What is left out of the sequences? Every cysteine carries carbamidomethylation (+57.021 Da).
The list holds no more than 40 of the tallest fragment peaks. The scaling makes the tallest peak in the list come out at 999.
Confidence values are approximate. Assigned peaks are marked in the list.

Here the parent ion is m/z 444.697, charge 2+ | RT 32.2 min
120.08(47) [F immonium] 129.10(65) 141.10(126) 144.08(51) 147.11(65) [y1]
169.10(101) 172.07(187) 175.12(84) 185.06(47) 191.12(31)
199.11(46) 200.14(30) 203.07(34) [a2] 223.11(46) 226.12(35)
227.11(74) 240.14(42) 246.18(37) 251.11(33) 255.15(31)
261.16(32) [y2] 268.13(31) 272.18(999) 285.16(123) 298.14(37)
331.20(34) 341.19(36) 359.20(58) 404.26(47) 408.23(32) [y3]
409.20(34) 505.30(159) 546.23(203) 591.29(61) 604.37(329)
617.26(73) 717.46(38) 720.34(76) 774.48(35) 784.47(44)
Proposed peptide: DDSYFNK - high, 90%
Modified residues: none; Theoretical neutral mass: 887.3661 Da; Share of listed intensity explained: 6%; Bond coverage: 3 of 6; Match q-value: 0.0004; Organism: Carnobacterium maltaromaticum; Observed mass: 887.379 Da

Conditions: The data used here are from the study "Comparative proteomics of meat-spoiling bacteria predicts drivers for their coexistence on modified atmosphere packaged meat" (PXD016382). Protein cleavage by trypsin. The peptide ions were fragmented by HCD; the mass spectrometer was Q Exactive HF-X.